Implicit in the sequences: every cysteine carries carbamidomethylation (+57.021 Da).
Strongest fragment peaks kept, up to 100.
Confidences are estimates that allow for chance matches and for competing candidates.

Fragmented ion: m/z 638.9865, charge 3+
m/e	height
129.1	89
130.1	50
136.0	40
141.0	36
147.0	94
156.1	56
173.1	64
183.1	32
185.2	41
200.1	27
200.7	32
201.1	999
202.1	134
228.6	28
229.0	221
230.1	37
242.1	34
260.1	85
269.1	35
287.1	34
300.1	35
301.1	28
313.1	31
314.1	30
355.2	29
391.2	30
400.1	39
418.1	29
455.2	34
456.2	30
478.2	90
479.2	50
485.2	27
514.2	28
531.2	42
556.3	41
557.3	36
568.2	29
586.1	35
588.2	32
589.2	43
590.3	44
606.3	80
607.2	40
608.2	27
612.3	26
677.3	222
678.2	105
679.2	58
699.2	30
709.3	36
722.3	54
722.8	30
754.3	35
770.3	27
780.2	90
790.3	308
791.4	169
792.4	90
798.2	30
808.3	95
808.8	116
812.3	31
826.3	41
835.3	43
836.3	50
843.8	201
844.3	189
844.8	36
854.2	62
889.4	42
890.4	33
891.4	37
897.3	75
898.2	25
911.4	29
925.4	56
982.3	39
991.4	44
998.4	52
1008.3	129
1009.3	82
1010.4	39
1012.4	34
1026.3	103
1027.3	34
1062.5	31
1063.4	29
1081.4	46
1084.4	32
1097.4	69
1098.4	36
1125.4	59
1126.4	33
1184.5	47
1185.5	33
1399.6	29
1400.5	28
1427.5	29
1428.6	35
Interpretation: not identified
Neutral mass: 1913.938 Da

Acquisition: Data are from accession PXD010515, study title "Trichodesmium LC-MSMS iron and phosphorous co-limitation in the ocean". Organism(s): Trichodesmium erythraeum IMS101. Sample conditions: strain: IMS101. The digestion used trypsin. Tandem mass spectra were obtained on Orbitrap Fusion. Expect fragment mass errors of up to 0.5 m/z.